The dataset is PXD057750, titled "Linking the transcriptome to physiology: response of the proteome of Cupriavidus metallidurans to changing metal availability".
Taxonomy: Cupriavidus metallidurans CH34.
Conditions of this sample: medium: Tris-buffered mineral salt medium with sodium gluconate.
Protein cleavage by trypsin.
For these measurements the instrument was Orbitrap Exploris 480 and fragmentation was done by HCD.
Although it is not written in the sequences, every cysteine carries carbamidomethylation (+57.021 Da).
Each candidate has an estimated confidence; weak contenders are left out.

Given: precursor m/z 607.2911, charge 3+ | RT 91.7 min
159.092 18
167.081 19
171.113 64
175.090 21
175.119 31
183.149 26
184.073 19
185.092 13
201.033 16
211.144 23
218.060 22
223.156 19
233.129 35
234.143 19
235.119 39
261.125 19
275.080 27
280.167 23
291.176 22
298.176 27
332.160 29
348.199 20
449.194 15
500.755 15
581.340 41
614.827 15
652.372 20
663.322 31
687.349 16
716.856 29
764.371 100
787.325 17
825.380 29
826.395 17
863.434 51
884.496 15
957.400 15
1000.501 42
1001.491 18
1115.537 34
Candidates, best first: {"GLGCGLFDHVTTLCNR": "almost certain"}
Modifications: only the fixed ones | Molecular formula: C76H122N24O24S2 | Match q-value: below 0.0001 | Protein: Transcriptional regulator, LysR family (Rmet_4202, Q1LFK7) | Residues: 204-219 | Organism: Cupriavidus metallidurans
Fragment matches:
159.092 18 unknown
167.081 19 unknown
171.113 64 b2
175.090 21 unknown
175.119 31 y1
183.149 26 unknown
184.073 19 unknown
185.092 13 unknown
201.033 16 unknown
211.144 23 unknown
218.060 22 internal GC
223.156 19 unknown
233.129 35 unknown
234.143 19 unknown
235.119 39 unknown
261.125 19 unknown
275.080 27 internal CN
280.167 23 unknown
291.176 22 unknown
298.176 27 unknown
332.160 29 y5 2+
348.199 20 unknown
449.194 15 y3
500.755 15 y8 2+
581.340 41 unknown
614.827 15 unknown
652.372 20 unknown
663.322 31 y5
687.349 16 unknown
716.856 29 y12 2+
764.371 100 y6
787.325 17 unknown
825.380 29 y14 2+
826.395 17 unknown
863.434 51 y7
884.496 15 unknown
957.400 15 unknown
1000.501 42 y8
1001.491 18 unknown
1115.537 34 y9